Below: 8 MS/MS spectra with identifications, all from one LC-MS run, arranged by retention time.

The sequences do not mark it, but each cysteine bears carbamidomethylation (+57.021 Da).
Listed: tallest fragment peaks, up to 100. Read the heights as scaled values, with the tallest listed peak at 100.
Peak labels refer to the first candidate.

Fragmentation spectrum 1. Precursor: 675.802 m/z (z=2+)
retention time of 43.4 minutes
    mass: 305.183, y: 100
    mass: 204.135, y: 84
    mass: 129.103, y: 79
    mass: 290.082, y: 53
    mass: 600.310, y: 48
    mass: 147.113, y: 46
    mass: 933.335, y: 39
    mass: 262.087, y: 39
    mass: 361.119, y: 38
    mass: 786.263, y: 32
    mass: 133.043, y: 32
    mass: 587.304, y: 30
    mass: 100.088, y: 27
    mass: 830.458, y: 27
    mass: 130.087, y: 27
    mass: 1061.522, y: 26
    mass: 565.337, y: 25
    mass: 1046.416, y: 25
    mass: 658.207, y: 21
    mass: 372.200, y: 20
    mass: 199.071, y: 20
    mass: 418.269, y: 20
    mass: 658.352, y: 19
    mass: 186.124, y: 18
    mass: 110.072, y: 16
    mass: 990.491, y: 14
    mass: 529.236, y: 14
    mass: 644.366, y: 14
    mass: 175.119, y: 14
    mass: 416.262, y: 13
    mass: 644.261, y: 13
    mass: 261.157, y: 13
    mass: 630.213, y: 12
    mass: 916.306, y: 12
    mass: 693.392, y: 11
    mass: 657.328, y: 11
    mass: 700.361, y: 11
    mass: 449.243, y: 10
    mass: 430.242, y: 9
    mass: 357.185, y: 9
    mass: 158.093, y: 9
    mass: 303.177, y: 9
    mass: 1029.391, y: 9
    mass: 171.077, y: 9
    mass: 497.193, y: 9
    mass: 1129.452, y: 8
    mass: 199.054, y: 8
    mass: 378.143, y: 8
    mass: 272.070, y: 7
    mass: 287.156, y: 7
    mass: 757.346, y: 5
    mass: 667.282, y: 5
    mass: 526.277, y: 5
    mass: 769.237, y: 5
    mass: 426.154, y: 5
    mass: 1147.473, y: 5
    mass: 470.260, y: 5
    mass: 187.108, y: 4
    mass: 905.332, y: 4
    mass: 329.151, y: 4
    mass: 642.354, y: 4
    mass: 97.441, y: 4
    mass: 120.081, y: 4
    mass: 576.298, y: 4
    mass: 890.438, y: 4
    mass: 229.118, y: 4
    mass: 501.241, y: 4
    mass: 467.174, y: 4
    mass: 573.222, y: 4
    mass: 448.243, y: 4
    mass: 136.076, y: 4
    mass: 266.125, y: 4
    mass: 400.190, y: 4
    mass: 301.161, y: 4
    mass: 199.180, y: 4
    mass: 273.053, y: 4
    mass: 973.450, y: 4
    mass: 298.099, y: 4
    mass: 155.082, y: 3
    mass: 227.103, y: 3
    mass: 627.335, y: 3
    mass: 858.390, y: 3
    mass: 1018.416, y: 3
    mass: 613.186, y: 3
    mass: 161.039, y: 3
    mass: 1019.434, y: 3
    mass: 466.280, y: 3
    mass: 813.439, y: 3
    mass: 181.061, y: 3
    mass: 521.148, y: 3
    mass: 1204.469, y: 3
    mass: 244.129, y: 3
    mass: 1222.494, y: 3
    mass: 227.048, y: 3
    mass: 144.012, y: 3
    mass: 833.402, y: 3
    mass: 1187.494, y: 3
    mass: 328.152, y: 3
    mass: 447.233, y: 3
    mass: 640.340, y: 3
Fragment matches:
mz,ion
110.072,H immonium
120.081,F immonium
129.103,y1-H2O
130.087,y1-NH3
133.043,a1
147.113,y1
186.124,y2-H2O
187.108,y2-NH3
204.135,y2
262.087,a2
266.125,internal HQ
272.070,b2-H2O
290.082,b2
298.099,internal CH
305.183,y3
361.119,b3
418.269,y4
426.154,internal CHQ
467.174,b7 2+
497.193,internal ACHQ
521.148,b4
526.277,internal HQFI
565.337,y5
573.222,internal CHQF
630.213,a5
658.207,b5
667.282,parent-NH3 2+
693.392,y6
769.237,b6-NH3
786.263,b6
813.439,y7-NH3
830.458,y7
916.306,b7-NH3
933.335,b7
973.450,y8-NH3
990.491,y8
1029.391,b8-NH3
1046.416,b8
1061.522,y9
1129.452,b9-H2O
1147.473,b9
Rank 1: CEACHQFITGK, near certain, 99%
Neutral mass: 1349.589 Da

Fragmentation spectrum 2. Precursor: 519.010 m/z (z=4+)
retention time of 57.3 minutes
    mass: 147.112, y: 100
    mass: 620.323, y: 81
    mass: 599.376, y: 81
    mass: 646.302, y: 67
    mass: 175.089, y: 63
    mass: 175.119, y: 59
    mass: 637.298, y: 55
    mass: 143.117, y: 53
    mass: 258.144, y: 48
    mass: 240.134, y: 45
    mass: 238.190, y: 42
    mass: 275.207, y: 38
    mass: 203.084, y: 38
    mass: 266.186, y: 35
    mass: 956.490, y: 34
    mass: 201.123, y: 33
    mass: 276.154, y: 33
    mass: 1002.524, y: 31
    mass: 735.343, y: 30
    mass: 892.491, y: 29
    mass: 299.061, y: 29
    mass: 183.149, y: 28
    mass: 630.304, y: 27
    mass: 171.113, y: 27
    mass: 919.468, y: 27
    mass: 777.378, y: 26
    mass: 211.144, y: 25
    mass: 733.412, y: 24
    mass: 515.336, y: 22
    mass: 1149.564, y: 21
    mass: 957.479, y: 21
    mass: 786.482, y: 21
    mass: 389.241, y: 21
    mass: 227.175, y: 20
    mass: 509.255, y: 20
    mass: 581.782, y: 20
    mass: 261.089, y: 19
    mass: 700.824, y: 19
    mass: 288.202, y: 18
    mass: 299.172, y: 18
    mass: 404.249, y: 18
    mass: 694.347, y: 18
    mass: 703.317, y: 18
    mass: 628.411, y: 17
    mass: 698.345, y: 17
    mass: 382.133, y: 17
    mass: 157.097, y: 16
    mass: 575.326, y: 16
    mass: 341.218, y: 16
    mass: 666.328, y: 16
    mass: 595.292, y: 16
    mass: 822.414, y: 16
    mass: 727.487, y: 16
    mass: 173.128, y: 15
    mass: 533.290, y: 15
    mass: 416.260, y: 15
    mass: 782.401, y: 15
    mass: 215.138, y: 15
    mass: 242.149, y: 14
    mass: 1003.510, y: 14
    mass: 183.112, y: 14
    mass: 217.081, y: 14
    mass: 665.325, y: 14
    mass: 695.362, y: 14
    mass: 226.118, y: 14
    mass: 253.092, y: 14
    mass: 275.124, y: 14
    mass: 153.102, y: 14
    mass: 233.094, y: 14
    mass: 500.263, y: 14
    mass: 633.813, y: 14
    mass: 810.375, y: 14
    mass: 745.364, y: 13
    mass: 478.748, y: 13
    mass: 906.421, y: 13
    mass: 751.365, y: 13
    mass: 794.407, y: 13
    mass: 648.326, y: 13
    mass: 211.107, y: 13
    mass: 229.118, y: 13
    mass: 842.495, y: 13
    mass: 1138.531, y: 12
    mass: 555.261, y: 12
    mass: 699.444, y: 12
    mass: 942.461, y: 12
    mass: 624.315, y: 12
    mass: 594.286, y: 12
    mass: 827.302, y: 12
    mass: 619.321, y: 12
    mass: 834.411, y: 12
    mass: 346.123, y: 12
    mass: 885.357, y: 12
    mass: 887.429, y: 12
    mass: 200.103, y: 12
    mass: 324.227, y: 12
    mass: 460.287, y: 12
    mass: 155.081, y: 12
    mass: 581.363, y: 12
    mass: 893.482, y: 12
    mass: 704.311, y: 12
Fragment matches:
mz,ion
147.112,y1
175.089,a2
203.084,b2
258.144,y4-H2O 2+
275.207,y2
346.123,internal SEE
382.133,internal EDH
404.249,y3
533.290,y4
620.323,y5
624.315,y16 3+
733.412,y6
919.468,y8
1149.564,y10
Rank 1: MAVEDHLKTEGELSEEKK, near certain, 99%
Neutral mass: 2072.011 Da

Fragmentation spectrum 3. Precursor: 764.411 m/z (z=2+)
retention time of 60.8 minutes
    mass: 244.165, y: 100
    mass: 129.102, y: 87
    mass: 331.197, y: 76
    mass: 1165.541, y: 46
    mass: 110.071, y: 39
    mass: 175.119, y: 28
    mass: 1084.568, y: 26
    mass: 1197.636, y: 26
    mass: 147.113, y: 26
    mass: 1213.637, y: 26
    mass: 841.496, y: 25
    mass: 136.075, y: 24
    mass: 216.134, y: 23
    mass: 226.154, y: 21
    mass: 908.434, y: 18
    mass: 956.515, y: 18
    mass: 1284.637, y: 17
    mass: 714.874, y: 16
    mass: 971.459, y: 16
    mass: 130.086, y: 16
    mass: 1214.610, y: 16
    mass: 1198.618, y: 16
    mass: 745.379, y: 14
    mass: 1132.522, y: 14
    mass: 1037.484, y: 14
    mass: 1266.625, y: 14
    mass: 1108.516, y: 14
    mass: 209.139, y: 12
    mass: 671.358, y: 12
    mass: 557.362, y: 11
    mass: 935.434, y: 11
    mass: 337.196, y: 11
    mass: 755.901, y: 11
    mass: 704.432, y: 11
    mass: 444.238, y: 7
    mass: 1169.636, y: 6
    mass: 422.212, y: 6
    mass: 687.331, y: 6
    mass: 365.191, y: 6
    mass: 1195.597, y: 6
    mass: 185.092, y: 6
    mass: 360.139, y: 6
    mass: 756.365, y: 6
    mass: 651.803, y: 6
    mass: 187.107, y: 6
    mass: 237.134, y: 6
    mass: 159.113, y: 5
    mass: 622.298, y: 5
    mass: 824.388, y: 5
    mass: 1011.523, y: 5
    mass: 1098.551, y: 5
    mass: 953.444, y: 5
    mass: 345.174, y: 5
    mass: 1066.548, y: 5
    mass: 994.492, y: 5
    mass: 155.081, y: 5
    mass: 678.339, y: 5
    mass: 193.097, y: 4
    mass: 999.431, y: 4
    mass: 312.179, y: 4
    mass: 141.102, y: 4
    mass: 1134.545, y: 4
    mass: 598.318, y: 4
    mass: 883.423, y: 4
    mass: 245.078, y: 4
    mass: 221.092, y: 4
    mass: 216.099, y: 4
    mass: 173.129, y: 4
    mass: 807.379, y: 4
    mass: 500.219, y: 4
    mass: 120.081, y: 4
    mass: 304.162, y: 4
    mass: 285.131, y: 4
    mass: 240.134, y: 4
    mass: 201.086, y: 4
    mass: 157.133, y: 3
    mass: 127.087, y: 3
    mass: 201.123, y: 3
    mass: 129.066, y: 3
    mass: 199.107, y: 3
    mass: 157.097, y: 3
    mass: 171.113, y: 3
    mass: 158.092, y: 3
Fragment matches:
mz,ion
110.071,H immonium
120.081,F immonium
129.102,y1-H2O
130.086,y1-NH3
147.113,y1
157.097,internal SP-CO
159.113,a2
173.129,internal IS-CO
185.092,internal SP
187.107,b2
201.123,internal IS
216.134,internal SK
226.154,y2-H2O
244.165,y2
285.131,internal HF
331.197,y3
345.174,internal SKE
444.238,b4
557.362,y5
598.318,y10-H2O 2+
671.358,y11 2+
687.331,b6
704.432,y6
714.874,y12 2+
755.901,parent-NH3 2+
824.388,b7
841.496,y7
953.444,b8-H2O
956.515,y8
971.459,b8
1066.548,b9-H2O
1084.568,y9
1169.636,a10
1195.597,y10-H2O
1197.636,b10
1213.637,y10
1266.625,b11-H2O
1284.637,b11
Rank 1: VSKEQDHFLISPK, near certain, 99%
Neutral mass: 1526.807 Da
Looks chimeric with: IGGHGAEYGAEALER (2+, m/z 765.37): b2 171.113, y1 175.119, y2 304.162, b4 365.191, b5 422.212, y7 745.379, y9 1037.484, y11 1165.541

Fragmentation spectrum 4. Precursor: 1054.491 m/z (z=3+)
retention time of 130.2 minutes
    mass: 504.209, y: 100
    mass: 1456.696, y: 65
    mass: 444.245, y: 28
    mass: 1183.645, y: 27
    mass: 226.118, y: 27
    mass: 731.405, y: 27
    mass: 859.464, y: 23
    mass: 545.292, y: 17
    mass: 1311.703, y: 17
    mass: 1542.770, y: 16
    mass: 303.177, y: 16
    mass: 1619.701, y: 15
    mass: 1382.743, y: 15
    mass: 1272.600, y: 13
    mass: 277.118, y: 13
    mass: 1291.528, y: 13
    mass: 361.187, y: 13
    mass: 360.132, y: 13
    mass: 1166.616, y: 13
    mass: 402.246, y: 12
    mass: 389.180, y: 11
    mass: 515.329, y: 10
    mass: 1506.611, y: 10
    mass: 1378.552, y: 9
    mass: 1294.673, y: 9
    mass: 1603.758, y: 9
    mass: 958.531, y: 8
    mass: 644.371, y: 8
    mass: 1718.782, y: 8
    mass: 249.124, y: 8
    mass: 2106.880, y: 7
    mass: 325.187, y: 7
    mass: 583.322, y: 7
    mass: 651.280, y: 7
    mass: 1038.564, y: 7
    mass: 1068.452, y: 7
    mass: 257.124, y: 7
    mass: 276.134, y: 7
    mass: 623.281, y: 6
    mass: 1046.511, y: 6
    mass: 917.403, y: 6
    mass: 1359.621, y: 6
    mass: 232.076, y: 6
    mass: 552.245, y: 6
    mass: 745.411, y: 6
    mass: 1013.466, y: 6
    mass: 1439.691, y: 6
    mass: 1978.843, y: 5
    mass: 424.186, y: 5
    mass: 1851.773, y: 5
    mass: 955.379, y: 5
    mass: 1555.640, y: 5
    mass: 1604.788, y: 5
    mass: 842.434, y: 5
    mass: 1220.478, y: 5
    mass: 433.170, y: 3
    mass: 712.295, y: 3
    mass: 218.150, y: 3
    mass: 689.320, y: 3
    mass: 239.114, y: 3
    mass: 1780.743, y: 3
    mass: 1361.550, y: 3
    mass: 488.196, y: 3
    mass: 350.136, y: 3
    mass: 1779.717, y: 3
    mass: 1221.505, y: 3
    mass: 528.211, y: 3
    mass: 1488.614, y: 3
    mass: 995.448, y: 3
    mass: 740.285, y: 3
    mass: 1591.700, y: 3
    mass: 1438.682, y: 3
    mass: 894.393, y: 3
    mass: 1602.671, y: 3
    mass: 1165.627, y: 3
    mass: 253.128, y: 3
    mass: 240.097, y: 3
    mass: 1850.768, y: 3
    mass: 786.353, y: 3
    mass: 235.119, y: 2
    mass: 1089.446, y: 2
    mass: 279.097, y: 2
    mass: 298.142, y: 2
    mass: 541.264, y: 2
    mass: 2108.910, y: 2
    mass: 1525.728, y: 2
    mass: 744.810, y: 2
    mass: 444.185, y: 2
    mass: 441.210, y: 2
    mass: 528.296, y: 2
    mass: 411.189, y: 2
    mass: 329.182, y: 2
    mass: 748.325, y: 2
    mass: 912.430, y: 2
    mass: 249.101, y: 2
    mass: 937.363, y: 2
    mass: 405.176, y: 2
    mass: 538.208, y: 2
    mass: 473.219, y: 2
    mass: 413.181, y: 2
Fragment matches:
mz,ion
226.118,internal QP
232.076,internal CA
235.119,internal PH
249.124,a2
257.124,internal QQ
276.134,internal FQ
277.118,b2
303.177,y2
325.187,internal QPV
329.182,internal SQL
360.132,internal CAQ
402.246,y3
405.176,internal EFQ
424.186,b3
473.219,internal QLCA
488.196,internal CAQQ
515.329,y4
528.296,y9 2+
538.208,internal PHMGD
541.264,internal PVQSE
552.245,b4
583.322,y10-H2O 2+
644.371,y5
731.405,y6
744.810,b13-H2O 2+
786.353,b6
842.434,y7-NH3
859.464,y7
917.403,b7
958.531,y8
1038.564,y9-NH3
1089.446,b9
1165.627,y10-H2O
1166.616,y10-NH3
1183.645,y10
1220.478,b10
1291.528,b11
1294.673,y11-NH3
1311.703,y11
1378.552,b12
1382.743,y12
1488.614,b13-H2O
1506.611,b13
1542.770,y13
1591.700,a14
1602.671,b14-NH3
1619.701,b14
1779.717,b15
1850.768,b16
1851.773,b16 isotope
2106.880,b18
Rank 1: FEFQPHMGDMASQLCAQQPVQSELVQR, near certain, 99%
Neutral mass: 3160.451 Da

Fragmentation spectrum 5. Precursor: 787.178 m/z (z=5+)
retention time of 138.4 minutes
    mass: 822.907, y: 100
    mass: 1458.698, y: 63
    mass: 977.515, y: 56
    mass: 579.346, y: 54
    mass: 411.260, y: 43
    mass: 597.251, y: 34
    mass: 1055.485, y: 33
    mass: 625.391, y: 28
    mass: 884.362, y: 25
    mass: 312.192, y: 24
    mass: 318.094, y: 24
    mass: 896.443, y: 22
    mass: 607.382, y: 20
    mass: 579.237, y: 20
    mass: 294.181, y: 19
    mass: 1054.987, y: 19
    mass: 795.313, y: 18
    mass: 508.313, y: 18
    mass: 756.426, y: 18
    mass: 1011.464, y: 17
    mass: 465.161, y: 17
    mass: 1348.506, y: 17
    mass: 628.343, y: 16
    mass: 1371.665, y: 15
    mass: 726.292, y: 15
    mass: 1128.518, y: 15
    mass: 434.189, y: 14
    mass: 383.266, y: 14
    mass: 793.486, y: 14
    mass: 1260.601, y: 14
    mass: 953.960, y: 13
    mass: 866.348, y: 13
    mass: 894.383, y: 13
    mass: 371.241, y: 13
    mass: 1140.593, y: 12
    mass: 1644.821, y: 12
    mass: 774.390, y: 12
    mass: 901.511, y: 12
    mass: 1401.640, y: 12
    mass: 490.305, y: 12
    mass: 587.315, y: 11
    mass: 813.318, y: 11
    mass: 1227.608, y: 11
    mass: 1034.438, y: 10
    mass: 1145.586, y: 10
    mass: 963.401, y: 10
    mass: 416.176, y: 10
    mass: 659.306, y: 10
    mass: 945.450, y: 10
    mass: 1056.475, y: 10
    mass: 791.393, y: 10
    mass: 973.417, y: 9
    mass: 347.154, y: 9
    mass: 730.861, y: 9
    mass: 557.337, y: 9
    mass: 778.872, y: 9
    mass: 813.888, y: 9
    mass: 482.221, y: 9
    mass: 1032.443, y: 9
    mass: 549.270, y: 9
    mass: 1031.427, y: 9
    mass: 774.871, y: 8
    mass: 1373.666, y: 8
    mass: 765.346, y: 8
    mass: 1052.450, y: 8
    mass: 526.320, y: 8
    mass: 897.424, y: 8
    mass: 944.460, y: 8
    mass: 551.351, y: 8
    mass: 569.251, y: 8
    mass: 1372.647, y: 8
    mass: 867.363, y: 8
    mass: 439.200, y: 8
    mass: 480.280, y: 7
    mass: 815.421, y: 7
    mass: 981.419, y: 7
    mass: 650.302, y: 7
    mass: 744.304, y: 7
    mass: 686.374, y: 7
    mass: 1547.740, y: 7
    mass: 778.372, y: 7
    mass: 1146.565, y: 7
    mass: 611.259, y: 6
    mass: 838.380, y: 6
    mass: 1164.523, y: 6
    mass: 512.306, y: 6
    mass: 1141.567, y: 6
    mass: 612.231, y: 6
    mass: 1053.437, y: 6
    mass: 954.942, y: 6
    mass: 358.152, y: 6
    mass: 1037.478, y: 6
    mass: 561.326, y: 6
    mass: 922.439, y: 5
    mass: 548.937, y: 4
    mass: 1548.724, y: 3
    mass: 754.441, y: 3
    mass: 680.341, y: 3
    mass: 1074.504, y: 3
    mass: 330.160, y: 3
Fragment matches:
mz,ion
294.181,b3-H2O
312.192,b3
318.094,internal SDD
411.260,internal PTLV
465.161,internal FSDD
482.221,internal PPSAE
508.313,b5-H2O
526.320,b5
548.937,y16 3+
557.337,y6
579.346,internal PTLVPA
597.251,internal PPSAED
607.382,b6-H2O
625.391,b6
686.374,y7
730.861,y14 2+
774.390,y15 2+
793.486,b8
813.888,y16-H2O 2+
822.907,y16 2+
896.443,y17 2+
901.511,y9
945.450,y18-NH3 2+
953.960,y18 2+
1011.464,y19 2+
1054.987,y20 2+
1055.485,y20 2+ isotope
1128.518,y21 2+
1145.586,y11
1260.601,y12
1373.666,y13
1547.740,y15
1644.821,y16
Rank 1: TLPTLVPAPPSAEDESAFSDDFPSSLDEDSKEGGAKPK, very likely, 90%
Neutral mass: 3930.854 Da

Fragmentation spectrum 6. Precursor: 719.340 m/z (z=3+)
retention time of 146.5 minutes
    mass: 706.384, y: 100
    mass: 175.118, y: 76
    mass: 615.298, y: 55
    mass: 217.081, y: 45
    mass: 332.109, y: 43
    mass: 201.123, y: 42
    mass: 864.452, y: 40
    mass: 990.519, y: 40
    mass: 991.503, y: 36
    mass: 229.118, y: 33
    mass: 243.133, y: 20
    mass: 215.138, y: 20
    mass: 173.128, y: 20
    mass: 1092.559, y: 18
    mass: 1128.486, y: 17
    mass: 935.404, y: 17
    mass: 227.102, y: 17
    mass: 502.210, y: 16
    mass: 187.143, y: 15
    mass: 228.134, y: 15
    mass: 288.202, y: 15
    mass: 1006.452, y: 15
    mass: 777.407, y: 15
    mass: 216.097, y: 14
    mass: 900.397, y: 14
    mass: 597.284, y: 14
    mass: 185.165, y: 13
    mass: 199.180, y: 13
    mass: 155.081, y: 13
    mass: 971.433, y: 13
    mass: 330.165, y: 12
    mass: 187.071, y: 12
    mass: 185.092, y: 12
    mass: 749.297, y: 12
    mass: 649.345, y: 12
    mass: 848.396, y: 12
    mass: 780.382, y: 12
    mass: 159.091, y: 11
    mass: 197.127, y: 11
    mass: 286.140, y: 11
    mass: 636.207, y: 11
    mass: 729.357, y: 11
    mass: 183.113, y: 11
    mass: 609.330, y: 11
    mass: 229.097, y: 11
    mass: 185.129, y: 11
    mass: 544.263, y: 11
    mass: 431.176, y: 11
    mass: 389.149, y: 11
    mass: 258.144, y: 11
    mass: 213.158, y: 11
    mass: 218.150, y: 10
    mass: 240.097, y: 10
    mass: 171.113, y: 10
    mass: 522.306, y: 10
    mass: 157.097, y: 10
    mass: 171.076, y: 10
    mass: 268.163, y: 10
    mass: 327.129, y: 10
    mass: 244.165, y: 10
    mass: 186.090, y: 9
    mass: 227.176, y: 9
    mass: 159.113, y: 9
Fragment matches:
mz,ion
175.118,y1
217.081,b2
332.109,b3
389.149,internal CLD
431.176,b4
522.306,y4
544.263,b5
609.330,y5
706.384,y6
864.452,y8
1092.559,y10
Rank 1: TDDVISCCLDLSAPSISFR, near certain, 99%
Neutral mass: 2154.998 Da

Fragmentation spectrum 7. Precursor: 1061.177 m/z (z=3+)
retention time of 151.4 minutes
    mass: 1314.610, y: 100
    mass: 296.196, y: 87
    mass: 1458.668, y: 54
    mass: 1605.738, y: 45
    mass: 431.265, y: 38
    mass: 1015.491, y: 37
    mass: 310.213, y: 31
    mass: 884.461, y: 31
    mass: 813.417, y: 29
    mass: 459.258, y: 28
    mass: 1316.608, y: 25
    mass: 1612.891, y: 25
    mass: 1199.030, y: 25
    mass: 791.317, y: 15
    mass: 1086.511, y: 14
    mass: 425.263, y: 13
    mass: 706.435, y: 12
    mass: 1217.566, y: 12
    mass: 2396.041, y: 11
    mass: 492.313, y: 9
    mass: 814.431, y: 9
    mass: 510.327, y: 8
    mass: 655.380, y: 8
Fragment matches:
mz,ion
296.196,internal PVV
310.213,b3-H2O
425.263,y3
459.258,internal PVVY
813.417,y7
884.461,y8
1015.491,y9
1217.566,y11
1314.610,y12
1458.668,y14
1605.738,y15
2396.041,y22
Rank 1: LTIPVVYPDGTEQYFGSPSDMASTAEHIR, very likely, 90%
Neutral mass: 3180.509 Da

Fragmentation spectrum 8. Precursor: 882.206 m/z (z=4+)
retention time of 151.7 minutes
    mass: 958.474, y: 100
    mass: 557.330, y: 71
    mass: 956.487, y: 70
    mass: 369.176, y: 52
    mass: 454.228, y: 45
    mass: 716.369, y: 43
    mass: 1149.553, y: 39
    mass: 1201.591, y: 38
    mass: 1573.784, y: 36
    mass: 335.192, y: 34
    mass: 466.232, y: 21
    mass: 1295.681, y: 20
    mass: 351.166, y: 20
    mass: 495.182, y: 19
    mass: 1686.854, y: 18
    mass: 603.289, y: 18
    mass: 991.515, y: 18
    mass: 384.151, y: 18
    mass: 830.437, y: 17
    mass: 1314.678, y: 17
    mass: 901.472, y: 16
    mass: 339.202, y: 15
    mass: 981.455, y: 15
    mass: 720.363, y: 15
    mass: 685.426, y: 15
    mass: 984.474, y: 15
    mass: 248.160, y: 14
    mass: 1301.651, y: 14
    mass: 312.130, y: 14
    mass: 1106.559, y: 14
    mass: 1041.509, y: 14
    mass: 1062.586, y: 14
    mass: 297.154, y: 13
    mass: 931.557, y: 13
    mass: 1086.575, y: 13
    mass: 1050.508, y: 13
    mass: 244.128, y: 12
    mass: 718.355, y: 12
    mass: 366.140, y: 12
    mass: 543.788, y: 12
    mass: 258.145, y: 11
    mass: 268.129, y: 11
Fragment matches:
mz,ion
244.128,internal DK
248.160,y2
258.145,internal GVT
268.129,b3
335.192,y3
351.166,b4-H2O
369.176,b4
466.232,b5
543.788,y10 2+
603.289,y5
716.369,b7
958.474,y9
984.474,b19-H2O 2+
1041.509,b20-NH3 2+
1086.575,y10
1106.559,b21 2+
1201.591,y11
1301.651,b13
1314.678,y12
Rank 1: (pyro)-QGVTPLHLASQEGHTDMVTLLLDKGANIHMSTK, very likely, 90%
Neutral mass: 3524.795 Da

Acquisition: The specimen is from Mus musculus. The study asks whether activated Gαo directly binds effector proteins in the brain. Gαo complexes were immunopurified from mouse brain lysates pretreated with GDP or GTPγS, with control IgG immunoprecipitations as negative controls, in triplicate, and analysed by LC-MS/MS to find proteins enriched with active Gαo. Conditions of this sample: material: whole brain lysate immunoprecipitate; treatment: anti-Gαo IP, GTPγS; dose: 100 µM nucleotide; extract: gel plug in-gel tryptic digest. The sample was digested using trypsin. MS instrument: Q Exactive Plus.